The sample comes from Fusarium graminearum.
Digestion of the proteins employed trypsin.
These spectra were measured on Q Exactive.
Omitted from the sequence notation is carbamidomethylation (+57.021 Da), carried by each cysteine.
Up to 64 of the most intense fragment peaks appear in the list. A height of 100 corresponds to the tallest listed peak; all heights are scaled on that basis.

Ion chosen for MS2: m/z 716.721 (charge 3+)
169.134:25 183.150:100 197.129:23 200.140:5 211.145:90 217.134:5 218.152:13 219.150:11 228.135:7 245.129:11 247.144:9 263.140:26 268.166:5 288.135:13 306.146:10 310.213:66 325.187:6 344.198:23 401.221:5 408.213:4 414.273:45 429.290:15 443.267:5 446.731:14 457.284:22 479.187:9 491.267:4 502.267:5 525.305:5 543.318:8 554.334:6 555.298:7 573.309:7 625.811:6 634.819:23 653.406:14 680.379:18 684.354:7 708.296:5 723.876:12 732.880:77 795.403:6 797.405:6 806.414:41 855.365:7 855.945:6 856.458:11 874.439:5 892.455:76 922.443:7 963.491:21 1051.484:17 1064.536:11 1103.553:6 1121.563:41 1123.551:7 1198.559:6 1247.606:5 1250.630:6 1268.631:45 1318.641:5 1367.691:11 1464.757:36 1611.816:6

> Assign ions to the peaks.
y(2) 218.152
y(4) 414.273
y(5) 543.318
y(6) 680.379
y(7) 795.403
y(8) 892.455
y(8)^2 446.731
y(9) 963.491
y(10) 1064.536
y(11) 1121.563
y(12) 1268.631
y(12)^2 634.819
y(13) 1367.691
y(13)^2 684.354
y(14) 1464.757
y(14)^2 732.880
y(15) 1611.816
y(15)^2 806.414
y(16)^2 855.945
b(3) 228.135
b(4) 325.187
y(5)-18 525.305
y(8)-18 874.439
y(11)-18 1103.553
y(12)-18 1250.630
y(12)-18^2 625.811
y(14)-18^2 723.876
y(15)-18^2 797.405
a(3) 200.140
int PV-28 169.134
int IP-28 183.150
int PV 197.129
int IP 211.145
int FP-28 217.134
int VF-28 219.150
int FP 245.129
int VF 247.144
int GIP 268.166
int FGT-18 288.135
int FGT 306.146
int PIV 310.213
int VFP 344.198
int PVFG 401.221
int VFPV 443.267
int PIVF 457.284
int PDHE 479.187
int FPVF 491.267
int PVFGT 502.267
int PIVFP 554.334
int PVFGTA 573.309
int PIVFPV 653.406

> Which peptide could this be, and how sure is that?
GGIPIVFPVFGTAPDHEPVAK, 99%

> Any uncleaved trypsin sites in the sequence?
Zero missed sites.

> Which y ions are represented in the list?
y2, y4, y5, y6, y7, y8, y9, y10, y11, y12, y13, y14, y15 and y16.

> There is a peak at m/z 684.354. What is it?
m/z 684.354 is labelled y(13)^2, which refers to the last 13 residues (VFGTAPDHEPVAK), charge 2+.

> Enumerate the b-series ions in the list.
b3 and b4.